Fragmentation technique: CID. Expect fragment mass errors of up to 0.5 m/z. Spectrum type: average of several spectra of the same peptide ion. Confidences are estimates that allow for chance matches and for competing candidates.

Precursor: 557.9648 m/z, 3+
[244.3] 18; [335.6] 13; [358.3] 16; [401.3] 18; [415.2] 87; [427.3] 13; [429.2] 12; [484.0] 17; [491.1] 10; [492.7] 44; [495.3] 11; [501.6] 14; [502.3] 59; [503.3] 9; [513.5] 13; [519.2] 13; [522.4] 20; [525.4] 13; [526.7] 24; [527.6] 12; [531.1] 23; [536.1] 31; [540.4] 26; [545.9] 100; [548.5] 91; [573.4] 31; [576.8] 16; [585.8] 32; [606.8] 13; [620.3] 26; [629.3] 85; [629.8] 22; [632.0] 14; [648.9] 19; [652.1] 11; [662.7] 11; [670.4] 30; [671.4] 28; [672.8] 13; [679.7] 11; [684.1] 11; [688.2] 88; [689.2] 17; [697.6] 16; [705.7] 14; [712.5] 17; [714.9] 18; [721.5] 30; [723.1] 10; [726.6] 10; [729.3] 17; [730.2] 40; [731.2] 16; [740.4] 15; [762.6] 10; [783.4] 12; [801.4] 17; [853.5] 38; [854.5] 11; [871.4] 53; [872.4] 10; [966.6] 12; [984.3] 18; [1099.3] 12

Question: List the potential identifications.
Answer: VLTIDESLIDASGNPK
Estimated probability: 0.99
Alternatives: n/a

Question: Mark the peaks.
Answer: 688.2 y7, 415.2 y4, 629.3 b12(2+), 502.3 y5, 871.4 b8, 492.7 b9(2+), 730.2 y14(2+), 585.8 b11(2+), 573.4 y6, 244.3 y2, 714.9 b14(2+), 401.3 y8(2+), 801.4 y8, 689.2 y7 iso1, 358.3 y3, 740.4 b7-H2O, 501.6 y10(2+), 427.3 b4, 872.4 b8 iso1, 503.3 y5 iso1